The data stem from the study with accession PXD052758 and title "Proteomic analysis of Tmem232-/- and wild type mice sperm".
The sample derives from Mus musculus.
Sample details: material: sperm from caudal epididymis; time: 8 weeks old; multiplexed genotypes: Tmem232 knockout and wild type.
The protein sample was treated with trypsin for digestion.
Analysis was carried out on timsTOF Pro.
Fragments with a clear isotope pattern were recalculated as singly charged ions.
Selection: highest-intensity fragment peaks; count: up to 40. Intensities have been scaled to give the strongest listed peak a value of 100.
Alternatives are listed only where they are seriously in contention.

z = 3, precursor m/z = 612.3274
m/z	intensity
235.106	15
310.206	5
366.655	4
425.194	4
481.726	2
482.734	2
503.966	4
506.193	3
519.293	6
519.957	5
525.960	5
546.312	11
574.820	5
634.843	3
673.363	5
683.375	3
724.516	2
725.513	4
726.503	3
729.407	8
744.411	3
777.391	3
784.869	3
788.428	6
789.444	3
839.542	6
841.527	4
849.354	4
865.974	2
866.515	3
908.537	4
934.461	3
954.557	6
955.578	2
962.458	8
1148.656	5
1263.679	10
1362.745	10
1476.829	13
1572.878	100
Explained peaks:
235.106,a2
546.312,y9 2+
574.820,y10 2+
673.363,y12-NH3 2+
724.516,y6
729.407,y13-H2O 2+
839.542,y7
954.557,y8
1148.656,y10
1263.679,y11
1362.745,y12
1572.878,y14
Peptide: DFPLVDGHN(+0.98)DLPLLLR, 0.99
Modifications: deamidation on N9; Matched intensity: 62%; Cleavages seen: 8 of 15; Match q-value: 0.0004; Protein: Dipeptidase 3 (Dpep3, Q9DA79); Protein's organism: Mus musculus